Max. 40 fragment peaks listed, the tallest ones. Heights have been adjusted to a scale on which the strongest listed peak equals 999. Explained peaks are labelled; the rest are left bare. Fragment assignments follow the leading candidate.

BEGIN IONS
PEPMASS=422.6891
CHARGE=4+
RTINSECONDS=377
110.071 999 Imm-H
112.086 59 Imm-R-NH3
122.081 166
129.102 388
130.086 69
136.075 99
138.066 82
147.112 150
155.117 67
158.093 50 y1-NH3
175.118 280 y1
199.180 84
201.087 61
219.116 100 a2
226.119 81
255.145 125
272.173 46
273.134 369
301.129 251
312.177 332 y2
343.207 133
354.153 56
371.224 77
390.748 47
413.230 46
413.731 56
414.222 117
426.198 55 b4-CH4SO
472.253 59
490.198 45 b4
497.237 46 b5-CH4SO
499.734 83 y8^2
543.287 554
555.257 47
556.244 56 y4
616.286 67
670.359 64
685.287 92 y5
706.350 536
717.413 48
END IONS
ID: M(+15.99)VQDAEANKEEDHR, highly likely
PTMs: oxidation on M1 | Formula: C66H106N22O28S | Monoisotopic mass: 1686.7268 Da | Precursor error: +0.3 ppm | Share of listed intensity explained: 36% | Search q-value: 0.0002 | Observed mass: 1686.727 Da | Residues whose order the peaks leave open: M1-D4, A5-E6, A7-K9, E11-D12

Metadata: Recorded for this sample: organism: human gut metagenome; material: feces (ex vivo cultured gut microbiota). Proteins were subjected to digestion with trypsin. Mass spectrometer: Orbitrap Exploris 480. Fragmentation method: HCD.